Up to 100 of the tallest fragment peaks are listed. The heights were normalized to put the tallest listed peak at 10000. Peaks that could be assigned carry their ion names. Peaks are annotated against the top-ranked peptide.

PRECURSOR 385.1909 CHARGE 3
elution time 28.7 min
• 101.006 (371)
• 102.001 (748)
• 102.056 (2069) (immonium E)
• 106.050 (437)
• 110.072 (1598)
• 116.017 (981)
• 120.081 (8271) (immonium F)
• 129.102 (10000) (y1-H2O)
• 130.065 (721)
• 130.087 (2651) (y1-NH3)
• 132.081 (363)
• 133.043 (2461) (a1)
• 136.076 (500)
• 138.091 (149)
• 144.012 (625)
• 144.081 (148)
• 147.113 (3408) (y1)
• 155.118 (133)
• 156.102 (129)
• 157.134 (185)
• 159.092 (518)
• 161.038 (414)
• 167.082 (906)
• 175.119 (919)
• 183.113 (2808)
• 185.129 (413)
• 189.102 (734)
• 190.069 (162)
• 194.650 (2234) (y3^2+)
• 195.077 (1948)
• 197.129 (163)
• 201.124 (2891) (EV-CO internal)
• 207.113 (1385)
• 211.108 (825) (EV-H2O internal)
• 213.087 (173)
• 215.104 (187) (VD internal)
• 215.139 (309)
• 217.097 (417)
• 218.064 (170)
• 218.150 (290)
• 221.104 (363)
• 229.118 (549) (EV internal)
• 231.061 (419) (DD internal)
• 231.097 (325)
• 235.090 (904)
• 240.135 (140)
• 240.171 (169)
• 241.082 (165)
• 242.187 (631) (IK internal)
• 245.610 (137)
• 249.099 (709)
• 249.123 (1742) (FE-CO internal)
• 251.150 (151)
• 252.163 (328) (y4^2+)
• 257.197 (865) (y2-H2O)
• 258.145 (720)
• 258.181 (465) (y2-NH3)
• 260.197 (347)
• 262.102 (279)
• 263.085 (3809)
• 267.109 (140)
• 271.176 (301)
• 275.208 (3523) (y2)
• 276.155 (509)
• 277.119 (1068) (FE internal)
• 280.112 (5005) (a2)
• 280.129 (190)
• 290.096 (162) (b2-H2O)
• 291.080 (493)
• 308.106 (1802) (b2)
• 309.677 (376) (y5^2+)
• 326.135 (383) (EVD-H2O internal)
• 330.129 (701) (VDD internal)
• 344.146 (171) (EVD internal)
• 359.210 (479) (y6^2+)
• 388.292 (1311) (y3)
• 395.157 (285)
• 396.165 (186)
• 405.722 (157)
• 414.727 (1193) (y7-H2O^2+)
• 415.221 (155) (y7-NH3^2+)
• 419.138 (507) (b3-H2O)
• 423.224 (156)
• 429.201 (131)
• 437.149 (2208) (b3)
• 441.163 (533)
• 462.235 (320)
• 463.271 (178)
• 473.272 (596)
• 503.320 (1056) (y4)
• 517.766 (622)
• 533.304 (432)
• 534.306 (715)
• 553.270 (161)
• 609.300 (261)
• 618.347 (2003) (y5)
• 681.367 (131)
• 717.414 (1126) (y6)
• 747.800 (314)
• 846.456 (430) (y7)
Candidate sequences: {"C[+57.0215]FEVDDIKK": "very high, 99%"}
Molecular formula: C50H80N12O17S
Precursor mass error: +2.0 ppm
Intensity explained: 65%
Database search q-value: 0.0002

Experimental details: Organism of origin: Macrostomum lignano. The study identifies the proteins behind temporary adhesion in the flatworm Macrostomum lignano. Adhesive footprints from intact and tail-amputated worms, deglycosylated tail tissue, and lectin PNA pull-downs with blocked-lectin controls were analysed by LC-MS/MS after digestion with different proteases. Conditions of this sample: strain: DV1; material: tail tissue; extract: deglycosylated. Enzyme: trypsin. The fragmentation method was HCD, and the measurements were made on Q Exactive.